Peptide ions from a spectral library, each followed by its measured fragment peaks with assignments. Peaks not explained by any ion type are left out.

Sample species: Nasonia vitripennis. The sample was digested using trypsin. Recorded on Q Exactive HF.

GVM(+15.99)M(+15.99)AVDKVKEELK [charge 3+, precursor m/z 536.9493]
129.102 100 a2
130.086 14 y1-NH3
147.112 33 y1
157.097 15 b2
260.197 18 y2
304.131 5 b3
484.917 10 y12+++
515.615 11 p-CH4SO+++
518.280 7 y4
579.840 9 y10++
646.379 8 y5
694.875 27 y12-CH4SO++
726.874 28 y12++
745.443 4 y6
800.390 21 b8-CH4SO
988.567 5 y8
Confidence in the match: 0.99

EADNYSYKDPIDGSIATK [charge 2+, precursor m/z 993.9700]
147.113 18 y1
230.148 8 y2-H2O
248.160 38 y2
278.112 3 int(NY)
319.197 44 y3
412.145 6 b4-H2O
430.157 13 b4
432.280 9 y4
494.225 4 int(SYKD)
565.224 10 a5
575.211 17 b5-H2O
576.334 62 y6
593.216 21 b5
654.344 3 y12++
662.243 12 b6-H2O
663.234 9 b6-NH3
680.244 4 b6
691.365 20 y7
697.862 4 y13++
769.826 9 b14-NH3++
778.337 4 b14++
779.383 8 y14++
825.302 10 b7-H2O
836.412 20 y15++
843.315 7 b7
883.481 7 y9-H2O
893.927 10 y16++
901.498 100 y9
929.454 7 y17++
971.423 4 b8
984.962 44 p-H2O++
985.462 61 p-NH3++
1016.526 45 y10
1068.419 18 b9-H2O
1086.438 52 b9
1144.620 34 y11
1296.584 8 b11
1307.685 21 y12
1394.722 38 y13
1411.604 20 b12
1537.648 4 b14-H2O
1555.668 4 b14
1668.767 7 b15
1739.797 3 b16
Confidence in the match: 0.99

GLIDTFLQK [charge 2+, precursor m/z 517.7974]
74.061 1 imm. T
84.045 3 imm. Q-NH3
84.081 4 imm. K-NH3
86.097 100 imm. L/I
101.071 3 imm. Q
120.081 14 imm. F
129.102 7 y1-H2O
130.087 4 y1-NH3
143.117 52 a2
147.112 8 y1
171.112 22 b2
201.124 3 int(ID-CO)
229.117 5 int(ID)
233.166 3 int(FL-CO)
242.149 2 int(LQ)
249.124 2 int(TF)
257.160 4 y2-H2O
258.143 6 y2-NH3
261.159 2 int(FL)
275.171 7 y2
284.197 2 b3
330.166 2 int(IDT)
346.139 4 int(DTF-H2O)
364.150 5 int(DTF)
388.255 8 y3
477.234 4 int(IDTF)
535.323 4 y4
636.370 14 y5
733.389 4 y6-H2O
751.396 32 y6
864.481 16 y7
Confidence in the match: 0.99

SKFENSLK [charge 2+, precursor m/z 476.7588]
84.045 2 imm. E-H2O
84.081 23 imm. K-NH3
86.097 20 imm. L/I
87.056 2 imm. N
101.107 1 imm. K
102.055 5 imm. E
120.081 8 imm. F
129.102 100 y1-H2O
130.086 16 y1-NH3
147.113 24 y1
198.124 5 b2-H2O
199.107 2 b2-NH3
216.134 15 b2
260.196 4 y2
347.227 6 y3
363.202 2 b3
405.214 1 int(KFE)
424.727 1 y7-NH3++
433.240 3 y7++
467.747 1 p-H2O++
468.249 2 p-NH3++
590.315 2 y5
737.384 23 y6
Confidence in the match: 0.99